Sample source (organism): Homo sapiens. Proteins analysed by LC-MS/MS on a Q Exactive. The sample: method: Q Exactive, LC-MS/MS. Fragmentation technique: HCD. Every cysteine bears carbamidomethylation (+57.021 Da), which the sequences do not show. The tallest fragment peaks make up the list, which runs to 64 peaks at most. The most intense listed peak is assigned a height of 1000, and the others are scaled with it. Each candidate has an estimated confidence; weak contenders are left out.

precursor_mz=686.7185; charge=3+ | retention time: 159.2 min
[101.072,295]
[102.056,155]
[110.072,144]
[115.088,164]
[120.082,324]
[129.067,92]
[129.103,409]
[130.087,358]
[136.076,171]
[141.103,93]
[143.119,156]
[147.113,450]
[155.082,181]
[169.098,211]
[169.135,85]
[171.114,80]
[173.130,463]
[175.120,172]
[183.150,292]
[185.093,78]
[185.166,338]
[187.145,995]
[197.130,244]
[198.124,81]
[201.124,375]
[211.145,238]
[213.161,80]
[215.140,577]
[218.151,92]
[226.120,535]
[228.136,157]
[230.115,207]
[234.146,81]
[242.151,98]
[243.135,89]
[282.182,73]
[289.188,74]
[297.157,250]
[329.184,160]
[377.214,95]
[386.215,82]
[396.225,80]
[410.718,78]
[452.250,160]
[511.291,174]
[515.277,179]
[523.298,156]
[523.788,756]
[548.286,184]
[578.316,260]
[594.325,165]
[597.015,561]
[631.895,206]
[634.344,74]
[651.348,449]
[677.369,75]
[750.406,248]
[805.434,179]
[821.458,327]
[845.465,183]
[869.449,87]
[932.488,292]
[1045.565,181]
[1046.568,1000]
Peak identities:
147.113	y(1)
218.151	y(2)
289.188	y(3)
452.250	y(4)
523.298	y(5)
594.325	y(6)
651.348	y(7)
821.458	y(9)
1046.568	y(11)
523.788	y(11)(2+)
215.140	b(2)
129.103	y(1)-H2O
130.087	y(1)-NH3
201.124	y(2)-NH3
932.488	y(10)-NH3
515.277	y(11)-NH3(2+)
197.130	b(2)-H2O
187.145	a(2)
129.067	internal GA
143.119	internal AV-CO
171.114	internal AV
183.150	internal PL-CO
185.093	internal SP
198.124	internal PQ-CO
211.145	internal PL
226.120	internal PQ
228.136	internal AVG
230.115	internal TQ
242.151	internal QI
282.182	internal PLA
297.157	internal PQA
396.225	internal PQAV
511.291	internal PLATQ
101.072	imm Q
136.076	imm Y
Best candidate: TISSPLATQIPQAVGAAYAAK
Chance of being right: 99%
Modifications: none
Elemental formula: C92H152N24O29
Calculated monoisotopic mass: 2057.1157 Da
Mass error: +8.7 ppm
Share of listed intensity explained: 66%
Protein match: 2-oxoisovalerate dehydrogenase subunit alpha, mitochondrial (BCKDHA, P12694)
Protein's organism: Homo sapiens